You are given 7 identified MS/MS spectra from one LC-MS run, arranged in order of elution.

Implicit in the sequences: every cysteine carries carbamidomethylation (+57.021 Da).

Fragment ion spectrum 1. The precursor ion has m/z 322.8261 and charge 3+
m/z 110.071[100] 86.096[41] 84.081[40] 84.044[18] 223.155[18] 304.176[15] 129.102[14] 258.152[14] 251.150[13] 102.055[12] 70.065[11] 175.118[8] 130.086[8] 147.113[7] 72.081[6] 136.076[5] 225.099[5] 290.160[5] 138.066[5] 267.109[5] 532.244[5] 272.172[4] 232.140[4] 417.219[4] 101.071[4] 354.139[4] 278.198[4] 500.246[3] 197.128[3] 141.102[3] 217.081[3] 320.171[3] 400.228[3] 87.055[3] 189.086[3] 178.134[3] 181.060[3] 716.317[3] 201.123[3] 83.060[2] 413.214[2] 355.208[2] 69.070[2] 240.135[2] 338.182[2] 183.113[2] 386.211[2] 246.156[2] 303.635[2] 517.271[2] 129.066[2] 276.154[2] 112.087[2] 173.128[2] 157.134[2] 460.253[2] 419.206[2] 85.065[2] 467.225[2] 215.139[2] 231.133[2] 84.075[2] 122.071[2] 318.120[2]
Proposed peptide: HISESHEK
Probability correct: 0.99
Intensity explained: 68% | Cleavages seen: 6 of 7 | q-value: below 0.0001 | Protein match: Pericentriolar material 1 protein (PCM1, Q15154) | Order not fixed by the main ion series: H1-I2
Matched peaks:
m/z 84.044: immonium E-H2O
m/z 84.081: immonium K-NH3
m/z 86.096: immonium L/I
m/z 102.055: immonium E
m/z 110.071: immonium H
m/z 129.102: y(1)-H2O
m/z 130.086: y(1)-NH3
m/z 147.113: y(1)
m/z 173.128: IS-CO internal
m/z 183.113: IS-H2O internal
m/z 189.086: SE-CO internal
m/z 201.123: IS internal
m/z 217.081: SE internal
m/z 223.155: a(2)
m/z 225.099: SH internal
m/z 251.150: b(2)
m/z 267.109: HE internal
m/z 276.154: y(2)
m/z 320.171: b(3)-H2O
m/z 338.182: b(3)
m/z 354.139: ESH internal
m/z 413.214: y(3)
m/z 467.225: b(4)
m/z 500.246: y(4)
m/z 716.317: y(6)

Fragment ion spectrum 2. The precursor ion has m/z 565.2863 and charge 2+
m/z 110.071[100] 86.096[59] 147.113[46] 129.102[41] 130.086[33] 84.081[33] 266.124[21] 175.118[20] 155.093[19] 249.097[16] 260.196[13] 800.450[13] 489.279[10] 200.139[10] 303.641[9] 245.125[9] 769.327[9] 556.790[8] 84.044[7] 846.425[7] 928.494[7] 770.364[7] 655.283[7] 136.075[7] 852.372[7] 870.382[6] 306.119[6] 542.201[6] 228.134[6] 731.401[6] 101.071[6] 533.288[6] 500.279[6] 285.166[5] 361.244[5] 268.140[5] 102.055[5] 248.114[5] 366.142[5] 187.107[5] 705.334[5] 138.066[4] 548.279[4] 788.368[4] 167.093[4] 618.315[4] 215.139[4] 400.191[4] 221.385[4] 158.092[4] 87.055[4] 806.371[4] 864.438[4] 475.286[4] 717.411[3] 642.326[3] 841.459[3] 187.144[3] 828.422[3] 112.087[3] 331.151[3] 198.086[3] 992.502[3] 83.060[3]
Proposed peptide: HQM(+15.99)ELNTLK
Probability correct: 0.99
Intensity explained: 71% | Cleavages seen: 8 of 8 | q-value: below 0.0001 | Protein match: Centrosomal protein of 131 kDa (CEP131, Q9UPN4) | Order not fixed by the main ion series: none
Matched peaks:
m/z 84.044: immonium E-H2O
m/z 84.081: immonium K-NH3
m/z 86.096: immonium L/I
m/z 87.055: immonium N
m/z 101.071: immonium Q
m/z 102.055: immonium E
m/z 110.071: immonium H
m/z 129.102: y(1)-H2O
m/z 130.086: y(1)-NH3
m/z 147.113: y(1)
m/z 187.144: TL-CO internal
m/z 200.139: LN-CO internal
m/z 215.139: TL internal
m/z 228.134: LN internal
m/z 248.114: b(2)-H2O
m/z 249.097: b(2)-NH3
m/z 260.196: y(2)
m/z 266.124: b(2)
m/z 361.244: y(3)
m/z 475.286: y(4)
m/z 533.288: precursor-CH4SO++
m/z 542.201: b(4)
m/z 655.283: b(5)
m/z 705.334: b(6)-CH4SO
m/z 717.411: y(6)
m/z 769.327: b(6)
m/z 800.450: y(7)-CH4SO
m/z 806.371: b(7)-CH4SO
m/z 852.372: b(7)-H2O
m/z 864.438: y(7)
m/z 870.382: b(7)
m/z 992.502: y(8)
Apparently also in the isolation window: QRDLEGAVSR (2+), giving y(1) 175.118, b(2) 285.166, b(3) 400.191, y(5) 489.279, y(6) 618.315, y(7) 731.401, y(8) 846.425

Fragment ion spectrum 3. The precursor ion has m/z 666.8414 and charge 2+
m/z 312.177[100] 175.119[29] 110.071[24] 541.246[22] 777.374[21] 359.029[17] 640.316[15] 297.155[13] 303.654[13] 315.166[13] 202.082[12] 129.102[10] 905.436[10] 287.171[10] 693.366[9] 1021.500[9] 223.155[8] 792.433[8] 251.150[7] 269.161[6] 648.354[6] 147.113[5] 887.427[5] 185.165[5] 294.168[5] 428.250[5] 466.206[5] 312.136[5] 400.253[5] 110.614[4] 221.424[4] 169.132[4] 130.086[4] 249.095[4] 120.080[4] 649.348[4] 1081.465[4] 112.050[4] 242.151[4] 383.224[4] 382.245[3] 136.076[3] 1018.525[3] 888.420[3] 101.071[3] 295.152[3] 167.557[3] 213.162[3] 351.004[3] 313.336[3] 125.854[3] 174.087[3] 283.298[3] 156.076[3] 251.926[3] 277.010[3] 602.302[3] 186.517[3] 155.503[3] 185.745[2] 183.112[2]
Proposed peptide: GGSLLQHVGGDHR
Probability correct: 0.99
Intensity explained: 66% | Cleavages seen: 8 of 12 | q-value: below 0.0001 | Protein match: E3 ubiquitin-protein ligase RNFT2 (RNFT2, Q96EX2) | Order not fixed by the main ion series: G1-S3, G9-D11
Matched peaks:
m/z 101.071: immonium Q
m/z 110.071: immonium H
m/z 174.087: a(3)
m/z 175.119: y(1)
m/z 202.082: b(3)
m/z 242.151: LQ internal
m/z 287.171: a(4)
m/z 294.168: y(2)-H2O
m/z 295.152: y(2)-NH3
m/z 297.155: b(4)-H2O
m/z 312.177: y(2)
m/z 315.166: b(4)
m/z 400.253: a(5)
m/z 428.250: b(5)
m/z 541.246: y(5)
m/z 640.316: y(6)
m/z 693.366: b(7)
m/z 777.374: y(7)
m/z 792.433: b(8)
m/z 887.427: y(8)-H2O
m/z 905.436: y(8)
m/z 1018.525: y(9)
m/z 1021.500: b(11)

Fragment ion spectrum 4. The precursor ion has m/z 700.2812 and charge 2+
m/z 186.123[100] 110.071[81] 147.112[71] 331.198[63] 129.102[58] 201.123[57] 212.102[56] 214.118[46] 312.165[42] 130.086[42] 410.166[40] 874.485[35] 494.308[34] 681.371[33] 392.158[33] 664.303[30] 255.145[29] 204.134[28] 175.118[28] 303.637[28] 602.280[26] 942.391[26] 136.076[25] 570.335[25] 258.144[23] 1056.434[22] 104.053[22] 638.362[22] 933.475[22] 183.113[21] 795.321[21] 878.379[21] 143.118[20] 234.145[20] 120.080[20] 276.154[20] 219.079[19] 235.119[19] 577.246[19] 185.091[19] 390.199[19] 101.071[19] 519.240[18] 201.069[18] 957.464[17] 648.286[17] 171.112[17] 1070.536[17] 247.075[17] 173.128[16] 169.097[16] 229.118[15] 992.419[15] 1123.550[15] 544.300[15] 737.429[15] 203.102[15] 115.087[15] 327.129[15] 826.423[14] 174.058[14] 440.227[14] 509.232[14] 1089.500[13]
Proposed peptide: MDPNFM(+15.99)ENEEK
Probability correct: 0.99
Intensity explained: 25% | Cleavages seen: 8 of 10 | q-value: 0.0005 | Protein match: Pre-mRNA-splicing factor CWC22 homolog (CWC22, Q9HCG8) | Order not fixed by the main ion series: M1-D2, N8-E9
Matched peaks:
m/z 104.053: immonium M
m/z 120.080: immonium F
m/z 129.102: y(1)-H2O
m/z 130.086: y(1)-NH3
m/z 147.112: y(1)
m/z 219.079: a(2)
m/z 247.075: b(2)
m/z 258.144: y(2)-H2O
m/z 276.154: y(2)
m/z 327.129: DPN internal
m/z 519.240: y(4)
m/z 577.246: y(9)++
m/z 648.286: y(5)
m/z 795.321: y(6)
m/z 942.391: y(7)
m/z 1056.434: y(8)

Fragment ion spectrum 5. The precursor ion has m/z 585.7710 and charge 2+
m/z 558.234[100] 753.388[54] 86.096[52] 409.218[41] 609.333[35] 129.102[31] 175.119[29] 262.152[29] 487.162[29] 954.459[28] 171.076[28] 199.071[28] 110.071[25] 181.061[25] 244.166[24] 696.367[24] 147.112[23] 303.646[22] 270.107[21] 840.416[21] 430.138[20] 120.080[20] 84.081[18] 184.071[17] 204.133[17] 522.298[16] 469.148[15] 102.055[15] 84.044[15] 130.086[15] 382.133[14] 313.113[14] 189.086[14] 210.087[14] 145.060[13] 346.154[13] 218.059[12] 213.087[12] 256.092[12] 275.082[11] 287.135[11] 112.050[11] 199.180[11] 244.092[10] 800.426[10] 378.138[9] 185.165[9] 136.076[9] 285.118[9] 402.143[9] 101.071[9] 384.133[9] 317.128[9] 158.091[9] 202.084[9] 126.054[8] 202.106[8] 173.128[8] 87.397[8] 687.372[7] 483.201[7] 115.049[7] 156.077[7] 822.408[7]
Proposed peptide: ESGGSGSSLFSR
Probability correct: 0.99
Intensity explained: 39% | Cleavages seen: 9 of 11 | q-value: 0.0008 | Protein match: Monocarboxylate transporter 10 (SLC16A10, Q8TF71) | Order not fixed by the main ion series: E1-S2
Matched peaks:
m/z 84.044: immonium E-H2O
m/z 86.096: immonium L/I
m/z 102.055: a(1)
m/z 120.080: immonium F
m/z 158.091: y(1)-NH3
m/z 175.119: y(1)
m/z 189.086: a(2)
m/z 199.071: b(2)-H2O
m/z 256.092: b(3)-H2O
m/z 262.152: y(2)
m/z 313.113: b(4)-H2O
m/z 409.218: y(3)
m/z 522.298: y(4)
m/z 609.333: y(5)
m/z 696.367: y(6)
m/z 753.388: y(7)
m/z 822.408: y(8)-H2O
m/z 840.416: y(8)
m/z 954.459: y(10)

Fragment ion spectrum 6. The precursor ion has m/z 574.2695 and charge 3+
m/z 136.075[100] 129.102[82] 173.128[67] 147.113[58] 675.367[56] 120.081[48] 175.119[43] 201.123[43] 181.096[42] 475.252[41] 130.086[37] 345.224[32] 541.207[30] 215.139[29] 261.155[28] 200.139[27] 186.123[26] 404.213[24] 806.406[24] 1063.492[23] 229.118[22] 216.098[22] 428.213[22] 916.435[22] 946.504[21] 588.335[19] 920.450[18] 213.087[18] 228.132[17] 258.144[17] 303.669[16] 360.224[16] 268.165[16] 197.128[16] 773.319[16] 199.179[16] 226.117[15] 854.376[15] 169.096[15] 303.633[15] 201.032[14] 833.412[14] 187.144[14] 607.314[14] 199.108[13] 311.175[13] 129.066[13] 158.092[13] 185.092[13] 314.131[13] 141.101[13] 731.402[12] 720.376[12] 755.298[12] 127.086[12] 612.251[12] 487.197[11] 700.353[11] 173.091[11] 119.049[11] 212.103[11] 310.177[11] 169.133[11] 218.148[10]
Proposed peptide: QPM(+15.99)NAASGAAMSLAGAEK
Probability correct: 0.99
Intensity explained: 30% | Cleavages seen: 9 of 17 | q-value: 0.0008 | Protein match: Amino acid transporter heavy chain SLC3A2 (SLC3A2, P08195) | Order not fixed by the main ion series: Q1-P2, M3-N4, A5-G8, G15-E17
Matched peaks:
m/z 129.102: y(1)-H2O
m/z 130.086: y(1)-NH3
m/z 147.113: y(1)
m/z 216.098: ASG internal
m/z 226.117: b(2)
m/z 258.144: y(2)-H2O
m/z 404.213: y(4)
m/z 475.252: y(5)
m/z 487.197: b(4)
m/z 541.207: b(5)-NH3
m/z 588.335: y(6)
m/z 675.367: y(7)
m/z 773.319: b(8)
m/z 806.406: y(8)

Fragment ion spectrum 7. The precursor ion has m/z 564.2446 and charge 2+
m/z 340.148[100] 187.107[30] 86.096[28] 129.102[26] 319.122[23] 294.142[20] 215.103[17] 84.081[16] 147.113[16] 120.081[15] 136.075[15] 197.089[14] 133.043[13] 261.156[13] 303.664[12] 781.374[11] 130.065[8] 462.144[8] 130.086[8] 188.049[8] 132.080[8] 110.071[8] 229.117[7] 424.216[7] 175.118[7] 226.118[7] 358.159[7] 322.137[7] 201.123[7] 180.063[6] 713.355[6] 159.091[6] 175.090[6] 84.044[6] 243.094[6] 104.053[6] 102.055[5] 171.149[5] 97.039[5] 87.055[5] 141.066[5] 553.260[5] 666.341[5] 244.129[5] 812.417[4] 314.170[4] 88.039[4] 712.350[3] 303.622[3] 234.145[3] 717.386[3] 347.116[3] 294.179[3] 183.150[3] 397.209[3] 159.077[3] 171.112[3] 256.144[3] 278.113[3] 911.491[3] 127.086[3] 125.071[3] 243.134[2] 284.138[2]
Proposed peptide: CWDLEYNK
Probability correct: 0.99
Intensity explained: 55% | Cleavages seen: 6 of 7 | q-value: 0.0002 | Order not fixed by the main ion series: C1-W2
Matched peaks:
m/z 84.044: immonium E-H2O
m/z 84.081: immonium K-NH3
m/z 86.096: immonium L/I
m/z 87.055: immonium N
m/z 88.039: immonium D
m/z 102.055: immonium E
m/z 129.102: y(1)-H2O
m/z 130.086: y(1)-NH3
m/z 133.043: a(1)
m/z 136.075: immonium Y
m/z 147.113: y(1)
m/z 159.091: immonium W
m/z 244.129: y(2)-NH3
m/z 261.156: y(2)
m/z 319.122: a(2)
m/z 340.148: DLE-H2O internal
m/z 347.116: b(2)
m/z 358.159: DLE internal
m/z 424.216: y(3)
m/z 462.144: b(3)
m/z 553.260: y(4)
m/z 666.341: y(5)
m/z 781.374: y(6)

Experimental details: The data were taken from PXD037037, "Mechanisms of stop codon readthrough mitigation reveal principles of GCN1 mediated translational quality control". The study covers Caenorhabditis elegans and Homo sapiens. The digest was prepared with trypsin. Which instrument and fragmentation? Q Exactive HF and HCD.